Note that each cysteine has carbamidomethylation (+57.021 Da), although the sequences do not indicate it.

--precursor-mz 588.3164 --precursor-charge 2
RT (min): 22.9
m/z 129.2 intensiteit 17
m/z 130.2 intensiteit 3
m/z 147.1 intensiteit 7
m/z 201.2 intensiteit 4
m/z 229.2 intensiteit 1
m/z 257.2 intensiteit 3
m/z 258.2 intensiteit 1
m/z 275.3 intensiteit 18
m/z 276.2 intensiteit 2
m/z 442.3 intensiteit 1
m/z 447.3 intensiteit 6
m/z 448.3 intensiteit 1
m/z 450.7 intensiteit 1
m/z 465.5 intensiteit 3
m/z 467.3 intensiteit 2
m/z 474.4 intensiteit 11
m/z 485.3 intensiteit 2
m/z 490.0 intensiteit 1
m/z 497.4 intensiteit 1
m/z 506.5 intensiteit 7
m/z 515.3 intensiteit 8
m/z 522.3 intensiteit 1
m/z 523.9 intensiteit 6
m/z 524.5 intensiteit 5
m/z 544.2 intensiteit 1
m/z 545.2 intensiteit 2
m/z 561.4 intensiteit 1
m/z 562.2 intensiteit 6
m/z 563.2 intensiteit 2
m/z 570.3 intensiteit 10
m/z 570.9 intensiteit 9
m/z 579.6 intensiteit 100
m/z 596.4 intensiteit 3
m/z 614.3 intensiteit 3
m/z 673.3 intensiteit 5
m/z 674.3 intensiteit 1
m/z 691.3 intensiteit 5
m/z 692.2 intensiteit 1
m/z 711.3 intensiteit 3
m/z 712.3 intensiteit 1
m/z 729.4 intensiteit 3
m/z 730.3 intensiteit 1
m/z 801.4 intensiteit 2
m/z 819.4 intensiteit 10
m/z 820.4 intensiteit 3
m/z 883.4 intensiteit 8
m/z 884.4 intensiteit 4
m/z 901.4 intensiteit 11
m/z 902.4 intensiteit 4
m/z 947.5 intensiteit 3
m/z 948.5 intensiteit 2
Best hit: QEVQSLSKEK
Confidence: almost certain
Next best: none found
Chemical formula: C49H86N14O19 | Calculated mass: 1174.6194 Da | Error: -1.0 ppm | Bond coverage: 4 of 9 | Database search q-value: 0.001 | Source protein: Dihydropyrimidinase-related protein 3 (Dpysl3, Q62188) | Protein's organism: Mus musculus | Observed mass: 1174.618 Da | Residues whose order the peaks leave open: E2-V3, S5-E9
Peak assignments: 129.2 = y1-H2O | 147.1 = y1 | 467.3 = b4-H2O | 524.5 = y9 2+ | 579.6 = precursor-H2O 2+ | 673.3 = y6-H2O | 691.3 = y6 | 692.2 = y6 iso1 | 801.4 = y7-H2O | 819.4 = y7 | 820.4 = y7 iso1 | 883.4 = b8-NH3 | 884.4 = b8-NH3 iso1 | 901.4 = y8-NH3 | 902.4 = y8-NH3 iso1

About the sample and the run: Organism of origin: Mus musculus. Digestion was done with trypsin. Mass spectrometer: Orbitrap Fusion Lumos. Fragmentation method: HCD. Low-resolution MS/MS; allow 0.5 m/z on fragment masses.